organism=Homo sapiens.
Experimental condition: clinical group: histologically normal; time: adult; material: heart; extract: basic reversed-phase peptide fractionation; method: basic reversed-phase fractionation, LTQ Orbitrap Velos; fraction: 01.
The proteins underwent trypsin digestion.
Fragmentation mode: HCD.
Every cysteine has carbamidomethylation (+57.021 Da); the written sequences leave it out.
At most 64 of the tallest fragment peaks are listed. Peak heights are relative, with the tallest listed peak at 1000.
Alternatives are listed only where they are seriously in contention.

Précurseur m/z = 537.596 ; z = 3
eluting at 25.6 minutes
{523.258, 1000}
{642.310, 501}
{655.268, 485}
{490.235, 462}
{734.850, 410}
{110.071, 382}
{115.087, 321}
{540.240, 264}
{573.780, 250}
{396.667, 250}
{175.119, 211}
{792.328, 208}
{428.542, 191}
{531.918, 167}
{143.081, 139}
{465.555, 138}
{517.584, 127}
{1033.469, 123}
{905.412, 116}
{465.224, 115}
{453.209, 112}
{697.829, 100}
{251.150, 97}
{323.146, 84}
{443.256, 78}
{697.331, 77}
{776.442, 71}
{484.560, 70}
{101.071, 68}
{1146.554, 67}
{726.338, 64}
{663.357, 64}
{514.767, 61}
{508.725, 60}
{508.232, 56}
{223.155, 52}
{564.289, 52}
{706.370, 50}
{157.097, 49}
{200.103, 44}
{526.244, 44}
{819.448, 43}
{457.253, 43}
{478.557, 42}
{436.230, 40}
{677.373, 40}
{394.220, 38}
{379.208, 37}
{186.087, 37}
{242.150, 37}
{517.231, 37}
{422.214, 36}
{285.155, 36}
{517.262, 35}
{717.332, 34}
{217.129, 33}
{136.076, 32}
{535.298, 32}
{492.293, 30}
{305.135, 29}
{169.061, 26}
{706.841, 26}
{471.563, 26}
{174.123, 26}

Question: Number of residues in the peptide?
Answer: Residue count: 13.

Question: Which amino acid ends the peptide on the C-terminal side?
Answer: Arginine [R].

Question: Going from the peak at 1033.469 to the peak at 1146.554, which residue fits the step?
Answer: Delta = 113.085; match: leucine or isoleucine (L/I) (residue mass 113.084).

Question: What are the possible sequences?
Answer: (+43.01)-VGQHLQLHDSYDR
Reliability: 99%
Other candidates: n/a

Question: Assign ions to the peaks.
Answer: 175.12 = y1 +R | 453.21 = y3 +YD | 540.24 = y4 +S | 655.27 = y5 +D | 792.33 = y6 +H | 396.67 = y6++ | 905.41 = y7 +L | 1033.47 = y8 +Q | 1146.55 = y9 +L | 573.78 = y9++ | 642.31 = y10++ +H | 428.54 = y10+++ | 734.85 = y12++ +GQ | 490.24 = y12+++ | 143.08 = b1 +(+43.01)-V | 200.10 = b2 +G | 465.22 = b4 +QH | 819.45 = b7 +LQL | 508.23 = y8-H2O++ | 508.73 = y8-NH3++ | 697.33 = y11-H2O++ | 697.83 = y11-NH3++ | 726.34 = y12-NH3++ | 115.09 = a1 | 531.92 = p-NH3+++ | 186.09 = internal GQ | 223.16 = internal HL-CO | 242.15 = internal LQ | 251.15 = internal HL | 323.15 = internal GQH | 379.21 = internal QHL | 436.23 = internal GQHL | 492.29 = internal HLQL | 101.07 = imm(Q) | 110.07 = imm(H) | 136.08 = imm(Y)